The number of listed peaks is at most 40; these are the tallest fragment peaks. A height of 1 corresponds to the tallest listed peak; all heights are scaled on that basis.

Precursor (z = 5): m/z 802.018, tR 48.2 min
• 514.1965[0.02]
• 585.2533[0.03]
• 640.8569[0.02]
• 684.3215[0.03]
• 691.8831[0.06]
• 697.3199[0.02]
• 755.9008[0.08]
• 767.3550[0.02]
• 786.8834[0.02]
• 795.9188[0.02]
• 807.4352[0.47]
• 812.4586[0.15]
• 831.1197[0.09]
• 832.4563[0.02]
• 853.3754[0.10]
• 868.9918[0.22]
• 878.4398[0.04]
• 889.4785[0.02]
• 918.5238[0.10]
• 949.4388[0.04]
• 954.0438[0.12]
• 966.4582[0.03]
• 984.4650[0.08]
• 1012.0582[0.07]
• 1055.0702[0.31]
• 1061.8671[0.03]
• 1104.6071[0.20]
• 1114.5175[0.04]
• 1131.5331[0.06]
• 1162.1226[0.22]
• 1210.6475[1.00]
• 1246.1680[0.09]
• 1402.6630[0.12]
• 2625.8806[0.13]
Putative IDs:
* ASENGPDLSIFVGDLAPDVSDAVLLETFAGRYPSVKGAK [90%]
Mods: none
Chemical formula: C179H281N45O59
Theoretical neutral mass: 4005.0371 Da
Matched intensity: 83%
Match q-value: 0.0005
Precursor neutral mass: 4005.054 Da
Order not fixed by the main ion series: A1-I10, V12-D14, S20-D21, E26-T27, F28-K39
Fragment annotation: 1210.6475 y23 2+, 807.4352 y23 3+, 1055.0702 y20 2+, 1162.1226 y22 2+, 868.9918 y16 2+, 1104.6071 y21 2+, 1402.6630 b14, 954.0438 y18 2+, 918.5238 y17 2+, 853.3754 b9-H2O, 831.1197 y24 3+, 1246.1680 y24 2+, 755.9008 y14 2+, 984.4650 b10, 1131.5331 b11, 1114.5175 b11-NH3, 966.4582 b10-H2O, 585.2533 PDVSDA internal, 640.8569 y12 2+, 832.4563 y8-NH3

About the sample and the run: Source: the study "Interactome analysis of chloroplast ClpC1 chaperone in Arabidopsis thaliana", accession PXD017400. Source species: Arabidopsis thaliana. Strep-Tactin XT affinity purification, SDS-PAGE, 6 gel slices per lane, in-gel trypsin digestion, nanoLC C18 100 min gradient, Q Exactive data-dependent MS/MS. Sample conditions: material: rosette leaf, StrepTactin affinity eluate. The proteins had been digested by trypsin. Data were collected on Q Exactive.